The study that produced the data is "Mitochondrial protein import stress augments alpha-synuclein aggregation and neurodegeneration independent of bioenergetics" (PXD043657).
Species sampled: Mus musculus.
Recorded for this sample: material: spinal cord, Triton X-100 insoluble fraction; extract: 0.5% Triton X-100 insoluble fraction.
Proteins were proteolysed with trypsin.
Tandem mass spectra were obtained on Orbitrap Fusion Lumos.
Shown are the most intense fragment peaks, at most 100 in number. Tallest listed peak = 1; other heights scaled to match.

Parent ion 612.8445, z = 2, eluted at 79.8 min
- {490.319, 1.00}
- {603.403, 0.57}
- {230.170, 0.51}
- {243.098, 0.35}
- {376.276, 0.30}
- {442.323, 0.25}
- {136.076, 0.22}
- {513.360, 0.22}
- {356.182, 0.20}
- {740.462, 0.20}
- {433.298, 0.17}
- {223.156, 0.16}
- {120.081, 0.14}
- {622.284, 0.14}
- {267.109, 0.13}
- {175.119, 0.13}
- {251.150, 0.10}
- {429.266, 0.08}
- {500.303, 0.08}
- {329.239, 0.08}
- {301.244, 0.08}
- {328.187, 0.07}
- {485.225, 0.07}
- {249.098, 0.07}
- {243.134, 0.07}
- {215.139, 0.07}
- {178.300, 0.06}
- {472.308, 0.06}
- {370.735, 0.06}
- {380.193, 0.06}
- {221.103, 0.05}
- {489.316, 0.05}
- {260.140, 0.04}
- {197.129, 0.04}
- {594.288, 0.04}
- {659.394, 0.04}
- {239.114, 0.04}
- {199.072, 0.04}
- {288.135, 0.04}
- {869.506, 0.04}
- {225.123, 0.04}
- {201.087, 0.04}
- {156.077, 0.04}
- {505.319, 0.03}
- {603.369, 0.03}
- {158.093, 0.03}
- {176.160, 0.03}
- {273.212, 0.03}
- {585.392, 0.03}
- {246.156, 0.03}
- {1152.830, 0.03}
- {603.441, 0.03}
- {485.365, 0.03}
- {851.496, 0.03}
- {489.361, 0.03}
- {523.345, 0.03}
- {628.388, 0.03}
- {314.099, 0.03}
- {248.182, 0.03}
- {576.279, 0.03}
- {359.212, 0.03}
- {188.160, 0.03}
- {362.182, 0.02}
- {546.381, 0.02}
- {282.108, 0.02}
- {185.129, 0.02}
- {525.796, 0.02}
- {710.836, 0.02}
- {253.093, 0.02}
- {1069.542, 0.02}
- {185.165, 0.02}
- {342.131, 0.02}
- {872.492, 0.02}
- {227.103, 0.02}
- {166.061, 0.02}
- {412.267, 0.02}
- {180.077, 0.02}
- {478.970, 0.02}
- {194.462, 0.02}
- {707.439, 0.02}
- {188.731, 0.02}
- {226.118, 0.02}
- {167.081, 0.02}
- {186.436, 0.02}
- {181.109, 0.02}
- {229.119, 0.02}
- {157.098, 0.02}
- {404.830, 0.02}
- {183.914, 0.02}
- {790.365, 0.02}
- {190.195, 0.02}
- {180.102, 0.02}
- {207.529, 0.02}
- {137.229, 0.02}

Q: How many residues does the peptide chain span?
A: 9 residues.

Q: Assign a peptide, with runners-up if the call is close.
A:
1) (+42.01)-AELEHLGGK(+229.16): almost certain

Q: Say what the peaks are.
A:
215.14: internal EL-CO
223.16: internal HL-CO
225.12: internal EL-H2O
230.17: tag ion
239.11: internal EH-CO
243.10: b_2
243.13: internal EL
249.10: internal EH-H2O
251.15: internal HL
267.11: internal EH
328.19: a_3
356.18: b_3
362.18: internal LEH-H2O
370.74: y_5++
376.28: y_1
380.19: internal LEH
433.30: y_2
472.31: y_3-H2O
485.23: b_4
490.32: y_3
585.39: y_4-H2O
594.29: a_5
603.40: y_4
622.28: b_5
740.46: y_5
851.50: y_6-H2O
869.51: y_6

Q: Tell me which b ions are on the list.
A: b2, b3, b4 and b5.